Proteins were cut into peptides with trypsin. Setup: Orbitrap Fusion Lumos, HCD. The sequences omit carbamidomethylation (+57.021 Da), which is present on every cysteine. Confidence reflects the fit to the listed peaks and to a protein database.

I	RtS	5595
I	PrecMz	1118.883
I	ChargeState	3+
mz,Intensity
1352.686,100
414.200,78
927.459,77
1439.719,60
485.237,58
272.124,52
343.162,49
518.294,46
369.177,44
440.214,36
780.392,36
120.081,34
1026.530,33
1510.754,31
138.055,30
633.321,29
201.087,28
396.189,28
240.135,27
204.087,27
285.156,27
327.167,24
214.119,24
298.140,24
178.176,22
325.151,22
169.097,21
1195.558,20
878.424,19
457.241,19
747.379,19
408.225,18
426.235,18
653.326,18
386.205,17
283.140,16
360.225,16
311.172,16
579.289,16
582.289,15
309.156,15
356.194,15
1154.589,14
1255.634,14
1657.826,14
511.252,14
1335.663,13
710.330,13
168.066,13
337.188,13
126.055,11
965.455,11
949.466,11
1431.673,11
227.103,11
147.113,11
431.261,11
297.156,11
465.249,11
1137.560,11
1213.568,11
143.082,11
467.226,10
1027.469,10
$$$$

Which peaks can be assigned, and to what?
y_1 at 147.113, y_3 at 360.225, y_4 at 431.261, y_5 at 518.294, y_6 at 633.321, y_7 at 780.392, y_8 at 927.459, y_9 at 1026.530, y_10 at 1154.589, y_11 at 1255.634, y_12 at 1352.686, y_13 at 1439.719, y_14 at 1510.754, y_15 at 1657.826, b_2 at 201.087, b_3 at 272.124, b_4 at 343.162, b_5 at 414.200, b_6 at 485.237, b_7 at 582.289, b_8 at 653.326, b_12 at 949.466, y_10-NH3 at 1137.560, y_12-NH3 at 1335.663, b_4-H2O at 325.151, b_5-H2O at 396.189, b_6-H2O at 467.226, b_17-H2O at 1431.673, a_5 at 386.205, a_6 at 457.241, int AA at 143.082, int AP at 169.097, int NV at 214.119, int AAP at 240.135, int PGQ at 283.140, int ANV at 285.156, int PAAG at 297.156, int PTQ-H2O at 309.156, int AAAP at 311.172, int PTQ at 327.167, int APAP at 337.188, int PAPAA at 408.225, int PTQV at 426.235, int PAPAAG at 465.249, imm(F) at 120.081

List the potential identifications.
AEAAAAPAPAAGPGQMSFTFASPTQVFFDSANVK, probability 99%

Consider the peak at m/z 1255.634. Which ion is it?
The ion y_11 accounts for m/z 1255.634: the last 11 residues (TQVFFDSANVK), charge 1+.